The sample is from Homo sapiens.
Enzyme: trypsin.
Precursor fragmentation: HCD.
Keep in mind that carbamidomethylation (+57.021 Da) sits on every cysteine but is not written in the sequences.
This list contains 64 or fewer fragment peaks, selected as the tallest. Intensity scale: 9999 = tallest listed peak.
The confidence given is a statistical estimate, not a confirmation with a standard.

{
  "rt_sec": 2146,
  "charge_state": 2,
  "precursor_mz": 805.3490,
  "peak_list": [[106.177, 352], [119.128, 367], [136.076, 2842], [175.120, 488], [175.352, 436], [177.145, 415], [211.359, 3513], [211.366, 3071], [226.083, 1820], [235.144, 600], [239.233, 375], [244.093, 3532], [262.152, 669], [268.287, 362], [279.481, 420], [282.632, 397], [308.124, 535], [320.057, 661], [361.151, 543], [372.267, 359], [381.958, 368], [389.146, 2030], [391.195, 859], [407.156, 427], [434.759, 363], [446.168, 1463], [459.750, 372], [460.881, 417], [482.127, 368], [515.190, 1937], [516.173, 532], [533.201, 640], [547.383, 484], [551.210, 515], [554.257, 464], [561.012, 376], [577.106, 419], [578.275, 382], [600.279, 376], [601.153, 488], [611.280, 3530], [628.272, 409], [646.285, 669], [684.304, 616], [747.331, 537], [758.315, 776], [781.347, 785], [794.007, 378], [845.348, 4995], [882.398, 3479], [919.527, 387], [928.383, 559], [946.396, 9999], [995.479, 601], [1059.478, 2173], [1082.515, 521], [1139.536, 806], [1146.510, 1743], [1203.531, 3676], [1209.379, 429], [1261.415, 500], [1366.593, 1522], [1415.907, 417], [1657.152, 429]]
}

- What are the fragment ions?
  175.120: y1; 262.152: y2; 391.195: y3; 554.257: y4; 611.280: y5; 758.315: y6; 845.348: y7; 946.396: y8; 1059.478: y9; 1146.510: y10; 1203.531: y11; 1366.593: y12; 244.093: b2; 407.156: b3; 551.210: b5; 781.347: y7-CH4SO; 882.398: y8-CH4SO; 928.383: y8-H2O; 995.479: y9-CH4SO; 1082.515: y10-CH4SO; 1139.536: y11-CH4SO; 226.083: b2-H2O; 389.146: b3-H2O; 446.168: b4-H2O; 533.201: b5-H2O; 646.285: b6-H2O; 747.331: b7-H2O; 308.124: internal YGS; 136.076: Y immonium

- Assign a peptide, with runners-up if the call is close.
  1) ENYGSITSM(ox)GYESR [0.99]